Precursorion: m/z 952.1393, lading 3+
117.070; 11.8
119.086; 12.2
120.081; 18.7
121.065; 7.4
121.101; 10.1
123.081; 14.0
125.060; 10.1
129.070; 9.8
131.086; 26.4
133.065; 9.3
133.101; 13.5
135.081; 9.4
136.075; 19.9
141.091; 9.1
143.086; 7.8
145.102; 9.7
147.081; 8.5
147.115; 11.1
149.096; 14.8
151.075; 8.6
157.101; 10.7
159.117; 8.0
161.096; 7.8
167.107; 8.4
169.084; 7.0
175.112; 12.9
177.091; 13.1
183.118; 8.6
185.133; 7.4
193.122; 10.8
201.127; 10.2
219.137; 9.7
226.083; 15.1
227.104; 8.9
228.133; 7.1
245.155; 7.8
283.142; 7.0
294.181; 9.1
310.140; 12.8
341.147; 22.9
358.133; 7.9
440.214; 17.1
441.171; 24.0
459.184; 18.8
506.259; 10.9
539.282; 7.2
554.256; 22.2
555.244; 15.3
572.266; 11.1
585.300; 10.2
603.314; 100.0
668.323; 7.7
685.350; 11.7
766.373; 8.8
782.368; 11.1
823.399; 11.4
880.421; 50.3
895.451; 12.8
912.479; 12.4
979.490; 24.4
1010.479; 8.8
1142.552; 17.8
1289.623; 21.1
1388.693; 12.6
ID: (+42.01)-NSNTLLNLDPENVVFYVGGYPPDFK, 75%
Annotated peaks: y5 (603.31), y8 (880.42), y9 (979.49), b4-H2O (441.17), int. PEN (341.15), b5-H2O (554.26), y11 (1289.62), imm. Y (136.08), b4 (459.18), imm. F (120.08), y10 (1142.55), int. NLDP (440.21), b5-NH3 (555.24), b2-H2O (226.08), int. PPD (310.14), b8-NH3 (895.45), y12 (1388.69), b8 (912.48), b6 (685.35), y7 (823.40), b5 (572.27), b7-NH3 (782.37), y1 (147.12), y4 (506.26), y5-H2O (585.30), y2 (294.18), int. PE (227.10), b9-NH3 (1010.48), y6 (766.37), b3 (358.13), b6-NH3 (668.32), int. PENVV (539.28), int. LN (228.13)

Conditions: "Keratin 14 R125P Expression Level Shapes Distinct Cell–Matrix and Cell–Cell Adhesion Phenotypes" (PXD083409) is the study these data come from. The origin of the sample is Homo sapiens. The study asks how the expression level of the dominant keratin 14 R125P mutation, which causes epidermolysis bullosa simplex, reshapes the adhesome and matrisome. Integrin adhesion complexes were isolated from isogenic human keratinocyte lines expressing defined ratios of wild-type and mutant K14 and quantified by label-free spectral-count proteomics. The sample: material: integrin adhesion complexes from keratinocytes; time: 72 h culture; extract: DTBP-crosslinked integrin adhesion complex isolation, in-gel trypsin digestion. Proteins were proteolysed with trypsin. For these measurements the instrument was Q Exactive HF.